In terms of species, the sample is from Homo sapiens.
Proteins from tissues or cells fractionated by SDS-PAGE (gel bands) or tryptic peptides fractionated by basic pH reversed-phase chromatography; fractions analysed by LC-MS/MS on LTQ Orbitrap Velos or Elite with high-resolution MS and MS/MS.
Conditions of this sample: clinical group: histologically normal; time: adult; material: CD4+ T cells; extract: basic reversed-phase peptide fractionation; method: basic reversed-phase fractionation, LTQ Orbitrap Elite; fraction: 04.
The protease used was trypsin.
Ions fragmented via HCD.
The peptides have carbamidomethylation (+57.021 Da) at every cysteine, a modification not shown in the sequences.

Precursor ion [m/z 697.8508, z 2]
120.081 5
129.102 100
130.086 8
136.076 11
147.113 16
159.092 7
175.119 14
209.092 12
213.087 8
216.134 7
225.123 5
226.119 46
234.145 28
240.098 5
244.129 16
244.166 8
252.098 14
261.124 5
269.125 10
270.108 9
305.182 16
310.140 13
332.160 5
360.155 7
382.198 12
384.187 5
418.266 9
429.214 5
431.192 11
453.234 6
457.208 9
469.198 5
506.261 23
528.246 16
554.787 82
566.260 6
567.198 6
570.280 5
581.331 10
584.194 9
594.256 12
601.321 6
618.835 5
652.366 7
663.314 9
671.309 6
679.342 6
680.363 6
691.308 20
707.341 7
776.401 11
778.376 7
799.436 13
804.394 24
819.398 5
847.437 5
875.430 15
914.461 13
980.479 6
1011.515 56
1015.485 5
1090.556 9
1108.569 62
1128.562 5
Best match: (carb)-DKPPDFAYLASK (prob. 99%)
Mods: carbamylation on the N-terminus
Chemical formula: C64H95N15O20
Share of listed intensity explained: 66%
Backbone bonds with an ion: 11 of 11
From protein: RNA N(6)-adenosine-methyltransferase METTL16 (METTL16, Q86W50)
Taxon: Homo sapiens
Neutral mass: 1393.687 Da
Labelled peaks: 147.11 is y1, 234.15 is y2, 305.18 is y3, 418.27 is y4, 581.33 is y5, 652.37 is y6, 799.44 is y7, 914.46 is y8, 1011.52 is y9, 506.26 is y9 2+, 1108.57 is y10, 554.79 is y10 2+, 618.84 is y11 2+, 384.19 is b3, 129.10 is y1-H2O, 130.09 is y1-NH3, 216.13 is y2-H2O, 1090.56 is y10-H2O, 269.13 is b2-H2O, 270.11 is b2-NH3, 213.09 is int. PD, 310.14 is int. PPD, 360.16 is int. PDF, 431.19 is int. PDFA, 457.21 is int. PPDF, 528.25 is int. PPDFA, 594.26 is int. PDFAY, 691.31 is int. PPDFAY, 707.34 is int. PDFAYL, 120.08 is Imm-F, 136.08 is Imm-Y